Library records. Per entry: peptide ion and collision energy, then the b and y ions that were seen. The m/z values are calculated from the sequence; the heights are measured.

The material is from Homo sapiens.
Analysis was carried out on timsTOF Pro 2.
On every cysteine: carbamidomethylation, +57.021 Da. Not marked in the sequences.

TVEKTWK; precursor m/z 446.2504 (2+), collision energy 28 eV
333.192 / 0.70 "y2"
434.240 / 0.65 "y3"
559.309 / 1.00 "b5"
562.335 / 0.52 "y4"
691.377 / 0.52 "y5"
790.446 / 0.31 "y6"

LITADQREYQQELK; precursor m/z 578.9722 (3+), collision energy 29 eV
260.197 / 0.19 "y2"
328.223 / 0.15 "b3"
389.239 / 0.10 "y3"
514.287 / 0.09 "b5"
517.298 / 0.19 "y4"
611.315 / 0.67 "y9^2"
668.828 / 0.29 "y10^2"
704.347 / 0.18 "y11^2"
754.871 / 1.00 "y12^2"
808.420 / 0.06 "y6"
811.413 / 0.23 "y13^2"
937.463 / 0.03 "y7"
1221.622 / 0.08 "y9"
1475.713 / 0.03 "b12"

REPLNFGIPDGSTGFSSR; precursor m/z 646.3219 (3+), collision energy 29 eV
407.714 / 0.80 "b7^2"
505.731 / 1.00 "y10^2"
610.331 / 0.37 "b5"
741.353 / 0.19 "y7"
798.374 / 0.47 "y8"
814.421 / 0.45 "b7"
913.401 / 0.78 "y9"
927.505 / 0.31 "b8"
1010.454 / 0.55 "y10"

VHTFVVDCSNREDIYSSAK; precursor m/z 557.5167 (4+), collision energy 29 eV
218.150 / 0.23 "y2"
237.135 / 0.26 "b2"
305.182 / 0.24 "y3"
338.182 / 0.26 "b3"
392.198 / 0.13 "y7^2"
392.214 / 0.23 "y4"
456.719 / 0.21 "y8^2"
485.251 / 0.24 "b4"
534.770 / 0.30 "y9^2"
555.277 / 0.24 "y5"
584.319 / 0.47 "b5"
591.791 / 0.14 "y10^2"
635.307 / 0.48 "y11^2"
668.361 / 0.25 "y6"
683.388 / 0.20 "b6"
715.322 / 0.35 "y12^2"
722.836 / 0.29 "b12^2"
772.836 / 1.00 "y13^2"
783.388 / 0.15 "y7"
798.414 / 0.22 "b7"
822.370 / 0.28 "y14^2"
836.891 / 0.16 "b14^2"
912.431 / 0.19 "y8"
961.939 / 0.22 "b16^2"

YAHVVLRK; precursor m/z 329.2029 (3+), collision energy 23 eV
303.214 / 0.29 "y2"
372.167 / 0.18 "b3"
376.250 / 0.56 "y6^2"
411.769 / 0.26 "y7^2"
416.298 / 0.20 "y3"
420.248 / 0.21 "b7^2"
471.235 / 0.30 "b4"
515.366 / 1.00 "y4"
614.435 / 0.49 "y5"
683.388 / 0.21 "b6"
751.494 / 0.44 "y6"

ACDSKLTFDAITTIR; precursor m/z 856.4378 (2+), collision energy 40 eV
347.102 / 0.76 "b3"
490.298 / 0.60 "y4"
562.229 / 0.48 "b5"
674.420 / 0.88 "y6"
675.313 / 1.00 "b6"
776.361 / 0.09 "b7"
789.446 / 0.86 "y7"
923.429 / 0.39 "b8"
936.515 / 0.19 "y8"
1037.563 / 0.81 "y9"
1038.456 / 0.38 "b9"
1109.493 / 0.62 "b10"
1150.647 / 0.70 "y10"
1278.742 / 0.48 "y11"
1480.801 / 0.44 "y13"